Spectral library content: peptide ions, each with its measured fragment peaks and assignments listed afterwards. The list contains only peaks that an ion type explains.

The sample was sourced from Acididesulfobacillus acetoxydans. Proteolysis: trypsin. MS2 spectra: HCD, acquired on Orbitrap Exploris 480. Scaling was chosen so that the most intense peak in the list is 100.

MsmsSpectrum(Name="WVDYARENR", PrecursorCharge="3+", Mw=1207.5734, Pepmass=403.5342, data=[(102.055, 6, "imm(E)"), (112.088, 9, "imm(R-NH3)"), (136.076, 57, "imm(Y)"), (158.092, 11, "y1-NH3"), (159.092, 46, "imm(W)"), (175.120, 54, "y1"), (258.161, 5, "a2"), (272.140, 6, "y2-NH3"), (289.161, 10, "y2"), (396.194, 8, "b6^2+"), (397.858, 10, "prec-NH3^3+"), (398.194, 13, "prec-NH3^3+ iso1"), (462.223, 70, "y7^2+"), (511.757, 100, "y8^2+"), (617.275, 10, "b5-H2O"), (628.324, 8, "y5-NH3")])
How sure: 0.98